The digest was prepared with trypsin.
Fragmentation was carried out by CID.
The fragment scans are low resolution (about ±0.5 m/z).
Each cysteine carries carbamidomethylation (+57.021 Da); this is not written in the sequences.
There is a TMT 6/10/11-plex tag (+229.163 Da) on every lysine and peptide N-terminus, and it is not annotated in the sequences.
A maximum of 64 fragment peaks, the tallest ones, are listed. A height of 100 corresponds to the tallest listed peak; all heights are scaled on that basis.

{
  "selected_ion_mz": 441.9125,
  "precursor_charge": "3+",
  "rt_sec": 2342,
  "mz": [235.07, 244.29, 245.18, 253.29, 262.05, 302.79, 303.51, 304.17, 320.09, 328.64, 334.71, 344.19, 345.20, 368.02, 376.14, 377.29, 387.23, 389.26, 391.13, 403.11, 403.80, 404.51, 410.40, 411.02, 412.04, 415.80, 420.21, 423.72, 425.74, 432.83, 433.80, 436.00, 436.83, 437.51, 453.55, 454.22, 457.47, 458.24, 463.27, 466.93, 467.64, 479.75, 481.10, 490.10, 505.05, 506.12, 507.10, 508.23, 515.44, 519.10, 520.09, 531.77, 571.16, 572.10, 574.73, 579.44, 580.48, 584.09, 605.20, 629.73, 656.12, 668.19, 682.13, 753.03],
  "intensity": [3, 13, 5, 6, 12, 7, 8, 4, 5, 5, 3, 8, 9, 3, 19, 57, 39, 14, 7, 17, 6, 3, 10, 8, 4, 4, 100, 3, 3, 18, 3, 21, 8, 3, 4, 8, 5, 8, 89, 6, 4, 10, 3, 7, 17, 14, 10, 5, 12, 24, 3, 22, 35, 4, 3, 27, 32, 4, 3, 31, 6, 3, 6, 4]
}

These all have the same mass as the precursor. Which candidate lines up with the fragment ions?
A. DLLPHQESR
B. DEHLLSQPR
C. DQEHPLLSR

A, DLLPHQESR.

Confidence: very high
Peak assignments: y6++ (377.29) | b3 (571.16) | y4 (519.10) | b7++ (531.77) | prec-H2O+++ (436.00) | b5++ (403.11) | y2 (262.05) | b1 (345.20) | b2 (458.24) | y3 (391.13) | b3 iso1 (572.10) | b4 (668.19) | y4 iso1 (520.09)